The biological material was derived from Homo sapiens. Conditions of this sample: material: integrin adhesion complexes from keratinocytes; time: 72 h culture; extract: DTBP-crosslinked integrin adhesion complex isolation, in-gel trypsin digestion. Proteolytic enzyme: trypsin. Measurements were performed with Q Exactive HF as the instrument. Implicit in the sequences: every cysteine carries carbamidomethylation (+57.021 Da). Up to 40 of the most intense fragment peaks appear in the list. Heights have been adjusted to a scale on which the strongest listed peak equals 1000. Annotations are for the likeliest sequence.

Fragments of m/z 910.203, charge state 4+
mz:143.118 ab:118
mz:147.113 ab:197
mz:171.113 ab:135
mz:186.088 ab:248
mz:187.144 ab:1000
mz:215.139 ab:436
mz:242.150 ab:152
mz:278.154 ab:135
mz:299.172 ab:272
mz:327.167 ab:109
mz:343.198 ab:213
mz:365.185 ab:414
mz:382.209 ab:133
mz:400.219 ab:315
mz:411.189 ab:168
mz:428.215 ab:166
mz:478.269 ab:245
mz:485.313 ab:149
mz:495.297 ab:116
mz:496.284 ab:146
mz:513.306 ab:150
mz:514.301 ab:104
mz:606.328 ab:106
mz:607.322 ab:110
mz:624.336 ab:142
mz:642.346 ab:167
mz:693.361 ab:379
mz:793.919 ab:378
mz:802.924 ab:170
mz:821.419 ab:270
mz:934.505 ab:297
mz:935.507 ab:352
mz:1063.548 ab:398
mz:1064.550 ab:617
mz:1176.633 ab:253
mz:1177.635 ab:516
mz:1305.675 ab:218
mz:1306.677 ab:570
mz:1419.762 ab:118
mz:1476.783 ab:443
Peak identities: no ion series assigned
Ranking: unassigned
Observed mass: 3636.783 Da